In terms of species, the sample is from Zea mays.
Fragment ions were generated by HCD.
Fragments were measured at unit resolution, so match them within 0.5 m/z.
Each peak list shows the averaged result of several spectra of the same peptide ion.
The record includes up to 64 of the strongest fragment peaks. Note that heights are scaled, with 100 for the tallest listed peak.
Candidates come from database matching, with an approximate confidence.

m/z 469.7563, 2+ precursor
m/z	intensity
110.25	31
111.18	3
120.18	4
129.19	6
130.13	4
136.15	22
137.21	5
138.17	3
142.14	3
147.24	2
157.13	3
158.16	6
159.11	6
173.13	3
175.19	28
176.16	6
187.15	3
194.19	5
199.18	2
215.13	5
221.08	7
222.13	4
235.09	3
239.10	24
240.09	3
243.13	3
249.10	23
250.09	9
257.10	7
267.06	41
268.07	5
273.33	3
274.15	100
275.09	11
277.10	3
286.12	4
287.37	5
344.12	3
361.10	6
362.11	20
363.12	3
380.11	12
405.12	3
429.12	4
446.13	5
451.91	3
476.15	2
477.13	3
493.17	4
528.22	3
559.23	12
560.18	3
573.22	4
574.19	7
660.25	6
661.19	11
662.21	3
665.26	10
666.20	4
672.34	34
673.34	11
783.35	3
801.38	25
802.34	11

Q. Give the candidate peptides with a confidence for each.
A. HEIIGDVR
Confidence: 99%
Alternative assignments: nothing close

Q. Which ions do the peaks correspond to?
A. 274.15 = y2 | 267.06 = b2 | 672.34 = y6 | 175.19 = y1 | 801.38 = y7 | 239.10 = a2 | 249.10 = b2-H2O | 362.11 = b3-H2O | 380.11 = b3 | 559.23 = y5 | 802.34 = y7 13C | 673.34 = y6 13C | 665.26 = b6 | 257.10 = y2-NH3 | 446.13 = y4 | 666.20 = b6 13C | 493.17 = b4 | 429.12 = y4-NH3 | 560.18 = y5 13C | 157.13 = y1-H2O | 783.35 = y7-H2O

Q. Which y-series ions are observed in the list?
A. y1, y2, y4, y5, y6 and y7.

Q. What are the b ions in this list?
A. b2, b3, b4 and b6.

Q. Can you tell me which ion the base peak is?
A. m/z 274.15 is y2: the last 2 residues (VR), charge 1+.

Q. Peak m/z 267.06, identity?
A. m/z 267.06 = b2; the first 2 residues (HE), charge 1+.